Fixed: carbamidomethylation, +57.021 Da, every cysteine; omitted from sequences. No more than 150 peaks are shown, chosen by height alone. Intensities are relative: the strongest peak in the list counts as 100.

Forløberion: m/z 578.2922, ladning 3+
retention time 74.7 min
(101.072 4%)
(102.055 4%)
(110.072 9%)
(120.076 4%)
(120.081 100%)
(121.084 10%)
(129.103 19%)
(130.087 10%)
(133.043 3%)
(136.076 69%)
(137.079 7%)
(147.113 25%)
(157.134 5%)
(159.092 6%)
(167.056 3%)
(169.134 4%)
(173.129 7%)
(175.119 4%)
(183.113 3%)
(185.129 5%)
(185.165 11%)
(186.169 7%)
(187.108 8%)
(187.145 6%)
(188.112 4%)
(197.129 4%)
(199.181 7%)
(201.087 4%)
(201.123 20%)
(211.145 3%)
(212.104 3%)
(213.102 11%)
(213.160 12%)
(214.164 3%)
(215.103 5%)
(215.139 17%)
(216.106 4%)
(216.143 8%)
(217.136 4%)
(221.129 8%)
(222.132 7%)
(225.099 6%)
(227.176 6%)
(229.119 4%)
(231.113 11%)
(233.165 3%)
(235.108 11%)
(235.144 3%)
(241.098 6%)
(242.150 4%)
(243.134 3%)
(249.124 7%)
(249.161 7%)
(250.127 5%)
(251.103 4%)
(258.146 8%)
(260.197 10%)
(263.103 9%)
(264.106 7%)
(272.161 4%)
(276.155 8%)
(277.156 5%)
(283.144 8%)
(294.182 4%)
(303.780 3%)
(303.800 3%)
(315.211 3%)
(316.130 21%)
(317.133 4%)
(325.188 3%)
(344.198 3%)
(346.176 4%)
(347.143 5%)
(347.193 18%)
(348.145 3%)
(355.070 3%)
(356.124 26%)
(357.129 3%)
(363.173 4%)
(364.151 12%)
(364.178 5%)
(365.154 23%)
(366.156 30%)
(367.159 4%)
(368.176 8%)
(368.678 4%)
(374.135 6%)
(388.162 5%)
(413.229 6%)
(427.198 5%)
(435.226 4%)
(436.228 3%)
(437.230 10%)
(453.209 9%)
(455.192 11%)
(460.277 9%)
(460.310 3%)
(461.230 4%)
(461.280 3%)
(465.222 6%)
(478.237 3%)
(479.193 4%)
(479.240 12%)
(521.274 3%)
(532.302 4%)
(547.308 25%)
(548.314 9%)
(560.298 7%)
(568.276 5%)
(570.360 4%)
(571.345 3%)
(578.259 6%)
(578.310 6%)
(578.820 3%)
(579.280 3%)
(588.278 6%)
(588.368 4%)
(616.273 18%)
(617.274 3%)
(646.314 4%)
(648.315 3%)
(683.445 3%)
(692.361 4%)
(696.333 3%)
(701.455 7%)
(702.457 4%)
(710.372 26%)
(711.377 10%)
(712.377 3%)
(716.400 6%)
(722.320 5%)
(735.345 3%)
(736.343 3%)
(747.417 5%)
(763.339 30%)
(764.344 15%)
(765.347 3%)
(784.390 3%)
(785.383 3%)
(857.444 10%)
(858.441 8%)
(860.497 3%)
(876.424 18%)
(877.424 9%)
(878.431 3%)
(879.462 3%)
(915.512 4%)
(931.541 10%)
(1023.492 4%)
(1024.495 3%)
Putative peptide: DLSHYFLFYSIAEK - 99%
Modified residues: none
Elemental formula: C84H117N17O23
Precursor mass error: +2.3 ppm
Matched intensity: 48%
Cleavages seen: 11 of 13
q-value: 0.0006
Protein match: Uncharacterized protein LOC116294985 (LOC116294985, A0A6P8I0Y9)
Explained peaks:
imm(E)	102.055
imm(H)	110.072
imm(F)	120.081
imm(F) isotope	121.084
y1-H2O	129.103
y1-NH3	130.087
imm(Y)	136.076
imm(Y) isotope	137.079
y1	147.113
int. IA-CO	157.134
int. IA	185.129
int. AE	201.087
a2	201.123
int. SH	225.099
b2	229.119
int. YS	251.103
y2-H2O	258.146
int. SIA	272.161
y2	276.155
y3	347.193
int. SHY	388.162
int. YSIA	435.226
b4	453.209
y4	460.277
y4 isotope	461.280
y5	547.308
y5 isotope	548.314
a5	588.278
b5	616.273
b5 isotope	617.274
y6-H2O	692.361
y6	710.372
y6 isotope	711.377
y6 2nd isotope	712.377
a6	735.345
a6 isotope	736.343
b6	763.339
b6 isotope	764.344
b6 2nd isotope	765.347
y7	857.444
y7 isotope	858.441
b7	876.424
b7 isotope	877.424
b7 2nd isotope	878.431
b8	1023.492
b8 isotope	1024.495

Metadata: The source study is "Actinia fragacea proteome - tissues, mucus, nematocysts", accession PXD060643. Sample species: Actinia fragacea. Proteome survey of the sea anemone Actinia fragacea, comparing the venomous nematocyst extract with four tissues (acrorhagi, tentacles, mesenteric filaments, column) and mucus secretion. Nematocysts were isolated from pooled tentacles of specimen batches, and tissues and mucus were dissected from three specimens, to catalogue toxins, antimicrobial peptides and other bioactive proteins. The sample: extract: SDT buffer protein extract, trypsin digest. Peptides were produced with trypsin as the protease. Precursors were fragmented using HCD; instrument: Q Exactive HF.